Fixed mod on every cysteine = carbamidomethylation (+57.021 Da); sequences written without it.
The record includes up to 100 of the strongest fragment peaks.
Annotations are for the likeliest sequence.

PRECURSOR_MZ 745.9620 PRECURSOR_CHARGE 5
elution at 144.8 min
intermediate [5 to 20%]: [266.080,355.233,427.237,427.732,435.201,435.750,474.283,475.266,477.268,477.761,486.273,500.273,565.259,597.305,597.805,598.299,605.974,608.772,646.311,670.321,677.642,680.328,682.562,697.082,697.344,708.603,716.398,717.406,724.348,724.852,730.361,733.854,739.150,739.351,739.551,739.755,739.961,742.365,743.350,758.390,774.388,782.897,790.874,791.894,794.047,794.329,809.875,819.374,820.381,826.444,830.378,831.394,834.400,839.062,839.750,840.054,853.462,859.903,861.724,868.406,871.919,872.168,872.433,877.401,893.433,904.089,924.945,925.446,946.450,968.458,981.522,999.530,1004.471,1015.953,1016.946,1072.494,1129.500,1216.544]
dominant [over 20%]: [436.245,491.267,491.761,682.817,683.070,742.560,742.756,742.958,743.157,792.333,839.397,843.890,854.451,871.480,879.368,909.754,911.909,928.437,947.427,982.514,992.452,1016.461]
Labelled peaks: 879.368 is y7 | 742.756 is precursor-NH3^5 iso1 | 792.333 is y6 | 742.958 is precursor-NH3^5 iso2 | 909.754 is y25+++ | 491.761 is b8-NH3++ | 992.452 is y8 | 491.267 is b8-H2O++ | 742.560 is precursor-NH3^5 | 839.397 is y23+++ iso1 | 743.157 is precursor-NH3^5 iso3 | 947.427 is y16++ | 854.451 is b7-NH3 | 436.245 is b7++ | 911.909 is y15++ | 1016.461 is y17++ iso1 | 982.514 is b8-NH3 | 871.480 is b7 | 500.273 is b8++ | 742.365 is b14++ | 999.530 is b8 | 1129.500 is y9 | 1216.544 is y10 | 565.259 is y9++ | 981.522 is b8-H2O | 853.462 is b7-H2O | 839.062 is y23+++ | 877.401 is y24+++ | 597.805 is b10-NH3++ | 1015.953 is y17++ | 782.897 is b15-H2O++ | 475.266 is b4-NH3 | 677.642 is y17+++ | 427.237 is b7-H2O++ | 427.732 is b7-NH3++ | 733.854 is b14-NH3++ | 435.201 is y3 | 355.233 is b3 | 597.305 is b10-H2O++ | 716.398 is b6-H2O | 608.772 is y10++ | 791.894 is b15++ | 1072.494 is y18++ | 474.283 is b4-H2O | 830.378 is y14++
ID: QLIHIEHQPN(+0.98)GGASVIHAYSNELSHLSPMEMER
Confidence: very high, 99%
Molecular formula: C160H249N47O52S2; Explained intensity: 61%; Bonds covered: 17 of 32; Observed mass: 3724.774 Da

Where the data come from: Sample: Homo sapiens. Sample conditions: strain: LoVo. The protease here was trypsin. For these spectra the fragmentation method was HCD.